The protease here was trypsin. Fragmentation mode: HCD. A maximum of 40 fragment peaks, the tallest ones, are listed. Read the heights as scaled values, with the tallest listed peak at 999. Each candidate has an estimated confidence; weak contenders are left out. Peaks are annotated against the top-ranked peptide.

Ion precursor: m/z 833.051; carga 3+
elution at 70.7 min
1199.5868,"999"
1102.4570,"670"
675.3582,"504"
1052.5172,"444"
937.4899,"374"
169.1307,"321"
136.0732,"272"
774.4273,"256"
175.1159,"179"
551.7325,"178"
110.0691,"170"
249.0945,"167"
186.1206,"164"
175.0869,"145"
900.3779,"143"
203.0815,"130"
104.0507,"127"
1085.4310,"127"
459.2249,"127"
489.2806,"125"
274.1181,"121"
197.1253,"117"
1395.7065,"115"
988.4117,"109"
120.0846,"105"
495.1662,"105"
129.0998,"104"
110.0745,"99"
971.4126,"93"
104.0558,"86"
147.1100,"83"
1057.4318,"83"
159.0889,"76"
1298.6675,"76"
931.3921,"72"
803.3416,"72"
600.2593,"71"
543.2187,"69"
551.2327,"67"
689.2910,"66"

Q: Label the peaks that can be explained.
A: {"489.28": "y4", "675.36": "y5 +W", "774.43": "y6 +V", "937.49": "y7 +Y", "1052.52": "y8 +D", "1199.59": "y9 +F", "1395.71": "y11 +PV", "689.29": "b6", "803.34": "b7 +N", "931.39": "b8 +Q", "988.41": "b9 +G", "1102.46": "b10 +N", "551.73": "b10 2+", "600.26": "b11 2+ +P", "1085.43": "b10-NH3", "543.22": "b10-NH3 2+", "459.22": "int PVFD", "104.05": "M immonium", "110.07": "H immonium"}

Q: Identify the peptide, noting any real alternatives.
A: MAAMFHNQGNPVFDYVWNTVR, probability 0.90

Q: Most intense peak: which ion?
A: You are looking at y9 at m/z 1199.5868, which corresponds to the last 9 residues (FDYVWNTVR), charge 1+.

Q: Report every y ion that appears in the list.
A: y4, y5, y6, y7, y8, y9 and y11.

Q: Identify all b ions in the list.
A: b6, b7, b8, b9, b10 and b11.

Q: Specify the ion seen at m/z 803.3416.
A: Assignment for m/z 803.3416: b7, i.e. the first 7 residues (MAAMFHN), charge 1+.